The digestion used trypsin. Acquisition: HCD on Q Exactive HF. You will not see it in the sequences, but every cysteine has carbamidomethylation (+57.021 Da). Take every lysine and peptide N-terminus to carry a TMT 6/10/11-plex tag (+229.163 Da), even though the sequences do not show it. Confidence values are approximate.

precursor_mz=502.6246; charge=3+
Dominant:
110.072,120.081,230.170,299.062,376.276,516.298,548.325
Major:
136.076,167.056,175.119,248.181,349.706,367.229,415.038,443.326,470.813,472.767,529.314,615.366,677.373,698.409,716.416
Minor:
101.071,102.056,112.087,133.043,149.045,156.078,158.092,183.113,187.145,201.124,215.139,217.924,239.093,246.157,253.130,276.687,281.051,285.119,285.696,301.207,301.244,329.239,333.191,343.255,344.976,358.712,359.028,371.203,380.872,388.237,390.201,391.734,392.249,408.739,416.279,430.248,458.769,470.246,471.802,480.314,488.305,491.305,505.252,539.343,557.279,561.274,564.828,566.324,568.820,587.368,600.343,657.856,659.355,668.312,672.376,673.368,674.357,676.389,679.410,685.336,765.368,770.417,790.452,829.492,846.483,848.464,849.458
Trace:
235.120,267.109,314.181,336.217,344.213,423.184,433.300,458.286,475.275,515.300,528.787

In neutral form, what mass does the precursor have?
In daltons, 1504.852, from (m/z − 1.00728) × 3.

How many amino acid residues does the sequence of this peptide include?
Its length is 10 residues.

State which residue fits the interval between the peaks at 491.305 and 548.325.
The difference is 57.020, which corresponds to glycine (G), residue mass 57.021.

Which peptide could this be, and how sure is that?
ASQVTLEGDK (confidence 99%)

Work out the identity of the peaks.
imm Q 101.071, imm E 102.056, tag ion 230.170, y2²⁺ 246.157, b1 301.207, y1 376.276, b2 388.237, a3 488.305, y2 491.305, b3 516.298, y3 548.325, a4 587.368, b4 615.366, y4-H2O 659.355, y4 677.373, b5-H2O 698.409, b5 716.416, y5 790.452, b6 829.492

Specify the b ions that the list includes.
b1, b2, b3, b4, b5 and b6.

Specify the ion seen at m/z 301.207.
m/z: 301.207 | Ion: b1 | Description: the first residue (A), charge 1+

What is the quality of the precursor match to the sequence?
Error +1.1 ppm vs. calculated m/z 502.6240.

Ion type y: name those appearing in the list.
y1, y2, y3, y4 and y5.